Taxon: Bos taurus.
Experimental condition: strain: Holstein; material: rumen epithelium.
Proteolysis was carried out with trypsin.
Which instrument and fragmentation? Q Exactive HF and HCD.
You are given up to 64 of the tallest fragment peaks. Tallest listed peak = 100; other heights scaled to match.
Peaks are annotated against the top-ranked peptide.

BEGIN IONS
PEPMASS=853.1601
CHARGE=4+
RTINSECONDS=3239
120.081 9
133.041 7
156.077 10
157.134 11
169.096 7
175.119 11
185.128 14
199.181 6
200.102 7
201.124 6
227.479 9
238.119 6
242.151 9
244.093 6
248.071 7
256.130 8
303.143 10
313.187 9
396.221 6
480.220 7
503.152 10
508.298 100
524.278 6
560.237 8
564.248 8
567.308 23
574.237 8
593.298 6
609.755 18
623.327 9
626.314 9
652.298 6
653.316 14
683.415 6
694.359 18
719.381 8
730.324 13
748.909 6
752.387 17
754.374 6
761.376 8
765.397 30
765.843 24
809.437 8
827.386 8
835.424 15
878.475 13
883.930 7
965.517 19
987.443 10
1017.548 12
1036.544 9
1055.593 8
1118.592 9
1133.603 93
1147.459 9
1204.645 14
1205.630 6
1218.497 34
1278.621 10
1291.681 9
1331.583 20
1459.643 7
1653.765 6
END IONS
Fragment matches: 175.119 (y1) | 508.298 (y4) | 623.327 (y5) | 694.359 (y6) | 765.397 (y7) | 878.475 (y8) | 965.517 (y9) | 1036.544 (y10) | 1133.603 (y11) | 567.308 (y11(2+)) | 1204.645 (y12) | 1291.681 (y13) | 1653.765 (y16) | 827.386 (y16(2+)) | 883.930 (y17(2+)) | 593.298 (b5) | 987.443 (b8) | 1147.459 (b9) | 574.237 (b9(2+)) | 1218.497 (b10) | 609.755 (b10(2+)) | 1331.583 (b11) | 1459.643 (b12) | 730.324 (b12(2+)) | 765.843 (b13(2+)) | 201.124 (a2) | 157.134 (AL-CO internal) | 169.096 (AP internal) | 185.128 (AL internal) | 200.102 (QA internal) | 238.119 (SAP-H2O internal) | 242.151 (LQ internal) | 248.071 (SC(cam) internal) | 256.130 (SAP internal) | 313.187 (ALQ internal) | 480.220 (DNLH internal) | 120.081 (immonium F) | 133.041 (immonium C(cam))
Hits: {"LDNLHSC(cam)FC(cam)ALQALIDSC(cam)SAPASLAADPHVR": 0.99}
Modifications: carbamidomethylation on C7, carbamidomethylation on C9 and carbamidomethylation on C18
Formula: C144H229N43O47S3
Mass error: +2.9 ppm
Matched intensity: 73%
Organism: Bos taurus
Order taken from the database: L1-H5, S6-F8, D16-C18, P28-V30